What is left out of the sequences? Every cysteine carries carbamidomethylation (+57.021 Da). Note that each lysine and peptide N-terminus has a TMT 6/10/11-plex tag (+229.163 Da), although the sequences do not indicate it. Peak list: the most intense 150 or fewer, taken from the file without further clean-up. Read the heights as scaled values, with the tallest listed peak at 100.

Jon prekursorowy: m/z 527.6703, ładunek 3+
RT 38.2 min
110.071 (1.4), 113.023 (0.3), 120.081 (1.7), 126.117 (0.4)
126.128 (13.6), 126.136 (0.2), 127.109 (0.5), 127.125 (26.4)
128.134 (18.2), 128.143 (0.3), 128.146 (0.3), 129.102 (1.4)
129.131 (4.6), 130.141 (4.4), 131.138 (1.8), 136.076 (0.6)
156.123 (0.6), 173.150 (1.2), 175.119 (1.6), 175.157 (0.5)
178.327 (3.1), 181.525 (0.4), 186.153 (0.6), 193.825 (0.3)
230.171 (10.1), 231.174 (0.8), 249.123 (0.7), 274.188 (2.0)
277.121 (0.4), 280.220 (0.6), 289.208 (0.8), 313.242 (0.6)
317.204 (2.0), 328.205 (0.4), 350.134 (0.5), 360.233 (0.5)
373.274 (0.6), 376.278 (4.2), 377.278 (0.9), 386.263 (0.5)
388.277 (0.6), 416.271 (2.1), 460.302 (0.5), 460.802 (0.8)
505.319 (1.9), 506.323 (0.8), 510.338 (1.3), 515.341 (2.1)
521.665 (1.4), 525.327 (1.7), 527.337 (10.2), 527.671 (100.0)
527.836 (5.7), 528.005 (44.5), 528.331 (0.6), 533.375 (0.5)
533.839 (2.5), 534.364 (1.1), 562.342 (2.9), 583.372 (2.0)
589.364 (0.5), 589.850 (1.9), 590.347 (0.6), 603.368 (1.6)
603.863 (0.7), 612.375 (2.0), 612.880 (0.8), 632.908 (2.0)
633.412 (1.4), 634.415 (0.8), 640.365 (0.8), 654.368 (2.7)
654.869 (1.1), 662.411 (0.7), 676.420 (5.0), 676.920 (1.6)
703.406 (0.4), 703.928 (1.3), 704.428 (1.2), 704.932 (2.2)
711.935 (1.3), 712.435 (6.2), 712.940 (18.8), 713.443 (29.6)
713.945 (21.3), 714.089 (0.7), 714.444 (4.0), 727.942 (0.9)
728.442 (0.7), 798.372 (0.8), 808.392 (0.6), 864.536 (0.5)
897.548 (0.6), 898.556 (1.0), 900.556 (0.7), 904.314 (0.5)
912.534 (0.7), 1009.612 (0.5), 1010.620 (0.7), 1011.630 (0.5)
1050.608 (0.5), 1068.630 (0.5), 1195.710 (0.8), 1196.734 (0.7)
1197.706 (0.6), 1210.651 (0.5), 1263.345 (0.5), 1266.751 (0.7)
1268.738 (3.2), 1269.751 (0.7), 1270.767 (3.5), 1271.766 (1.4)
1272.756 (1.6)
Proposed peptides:
* SVVFKGEK (prob. 99%)
Mods: only the fixed ones | Elemental formula: C65[13C]12H128N13[15N]3O18 | Calculated monoisotopic mass: 1579.9906 Da | Mass error: -1.0 ppm | Share of listed intensity explained: 61% | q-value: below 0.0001 | Protein: Nephronectin (NPNT, Q6UXI9) | Position in protein: 534-541 | Residues the ladder does not order: none
Interpreted peaks:
  376.28 y1
  505.32 y2
  562.34 y3
  460.30 y4^2+
  533.84 y5^2+
  583.37 y6^2+
  632.91 y7^2+
  317.20 b1
  416.27 b2
  515.34 b3
  662.41 b4
  510.34 b5^2+
  603.37 b7^2+
  525.33 y5-NH3^2+
  289.21 a1
  388.28 a2
  634.42 a4
  521.67 precursor-H2O^3+
  527.67 precursor^3+
  120.08 F immonium
  230.17 whole tag
  126.12 reporter
  126.13 reporter
  126.14 reporter
  127.13 reporter
  128.13 reporter
  128.14 reporter
  129.13 reporter
  130.14 reporter
  131.14 reporter
  231.17 whole tag iso1
  377.28 y1 iso1
  506.32 y2 iso1
  528.01 precursor^3+ iso1
  633.41 y7^2+ iso1

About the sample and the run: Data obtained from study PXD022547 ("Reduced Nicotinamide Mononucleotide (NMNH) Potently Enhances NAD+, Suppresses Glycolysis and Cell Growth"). This one is from Homo sapiens. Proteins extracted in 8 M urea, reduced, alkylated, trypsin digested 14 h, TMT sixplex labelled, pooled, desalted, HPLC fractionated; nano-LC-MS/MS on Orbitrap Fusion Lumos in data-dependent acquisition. The sample: material: cultured cells. Proteins were subjected to digestion with trypsin. For these measurements the instrument was Orbitrap Fusion Lumos and fragmentation was done by HCD.